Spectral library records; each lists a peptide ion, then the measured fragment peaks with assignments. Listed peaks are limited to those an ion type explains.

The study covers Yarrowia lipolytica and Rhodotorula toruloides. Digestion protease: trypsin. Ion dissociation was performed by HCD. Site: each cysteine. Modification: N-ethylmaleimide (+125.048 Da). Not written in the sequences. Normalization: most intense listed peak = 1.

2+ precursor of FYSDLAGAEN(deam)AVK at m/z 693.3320
120.0798 0.342 [immonium F];
136.0748 0.470 [immonium Y];
147.1121 0.158 [y1];
283.1435 0.744 [a2];
311.1393 0.318 [b2];
317.2182 0.128 [y3];
432.2432 0.140 [y4];
689.3469 0.486 [y7];
760.3829 0.521 [y8];
873.4687 0.190 [y9];
988.4976 0.122 [y10];
1075.5240 1.000 [y11]
Chance of being right: 0.99